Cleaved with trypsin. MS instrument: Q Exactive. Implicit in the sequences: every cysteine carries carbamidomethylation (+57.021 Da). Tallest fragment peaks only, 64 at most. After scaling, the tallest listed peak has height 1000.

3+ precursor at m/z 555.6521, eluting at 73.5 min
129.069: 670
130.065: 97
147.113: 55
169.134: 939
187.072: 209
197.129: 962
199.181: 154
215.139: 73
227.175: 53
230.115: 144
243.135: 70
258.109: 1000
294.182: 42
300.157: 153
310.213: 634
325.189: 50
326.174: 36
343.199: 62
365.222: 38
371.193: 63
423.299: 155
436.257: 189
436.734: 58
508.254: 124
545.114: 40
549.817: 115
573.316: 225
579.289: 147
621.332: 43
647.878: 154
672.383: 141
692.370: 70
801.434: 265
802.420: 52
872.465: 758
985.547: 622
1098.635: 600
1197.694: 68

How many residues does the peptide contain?
Its length is 16 residues.

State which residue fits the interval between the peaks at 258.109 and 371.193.
The step is 113.084; leucine or isoleucine (L/I) has residue mass 113.084 and matches it.

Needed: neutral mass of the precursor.
First m/z − 1.00728, then × 3: 1663.934 Da.

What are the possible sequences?
AGELPVLIAEVHAAFK
Estimated confidence: 0.99

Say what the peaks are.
{"y1 +K": 147.113, "y2 +F": 294.182, "y3 +A": 365.222, "y4 +A": 436.257, "y5 +H": 573.316, "y6 +V": 672.383, "y7 +E": 801.434, "y8 +A": 872.465, "y8(2+)": 436.734, "y9 +I": 985.547, "y10 +L": 1098.635, "y10(2+)": 549.817, "y11 +V": 1197.694, "y12(2+) +P": 647.878, "b3 +AGE": 258.109, "b4 +L": 371.193, "a3": 230.115, "a4": 343.199, "int. PV-CO": 169.134, "int. GE": 187.072, "int. PV": 197.129, "int. LI-CO": 199.181, "int. EL-CO": 215.139, "int. LI": 227.175, "int. EL": 243.135, "int. GEL": 300.157, "int. LPV": 310.213, "int. LPVL": 423.299}

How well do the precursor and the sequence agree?
theoretical_mz=555.6505; error=+2.8 ppm.

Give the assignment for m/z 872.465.
What appears at m/z 872.465 is y8, namely the last 8 residues (AEVHAAFK), charge 1+.